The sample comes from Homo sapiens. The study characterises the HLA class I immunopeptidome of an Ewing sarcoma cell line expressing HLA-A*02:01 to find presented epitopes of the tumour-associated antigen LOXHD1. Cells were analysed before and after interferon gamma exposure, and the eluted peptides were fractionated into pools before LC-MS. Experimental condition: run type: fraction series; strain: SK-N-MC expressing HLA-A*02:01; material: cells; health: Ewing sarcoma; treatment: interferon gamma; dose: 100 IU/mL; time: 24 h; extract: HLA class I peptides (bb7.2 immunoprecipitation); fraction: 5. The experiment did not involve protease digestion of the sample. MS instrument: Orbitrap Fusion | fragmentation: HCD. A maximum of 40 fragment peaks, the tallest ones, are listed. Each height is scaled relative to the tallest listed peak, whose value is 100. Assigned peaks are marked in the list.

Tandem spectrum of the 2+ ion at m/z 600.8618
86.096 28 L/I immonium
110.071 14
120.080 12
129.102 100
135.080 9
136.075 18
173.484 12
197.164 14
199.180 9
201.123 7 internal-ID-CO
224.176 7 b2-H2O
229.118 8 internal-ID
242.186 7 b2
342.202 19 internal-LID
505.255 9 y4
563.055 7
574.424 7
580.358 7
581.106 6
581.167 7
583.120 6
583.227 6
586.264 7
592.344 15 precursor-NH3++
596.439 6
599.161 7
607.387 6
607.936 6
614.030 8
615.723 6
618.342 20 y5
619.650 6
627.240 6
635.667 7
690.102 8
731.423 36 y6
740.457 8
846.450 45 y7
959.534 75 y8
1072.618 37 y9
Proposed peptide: KLIDILLRNC - 0.99
Modified residues: none | Intensity explained: 50% | Backbone bonds with an ion: 6 of 9 | Stretches of unproven order: L7-C10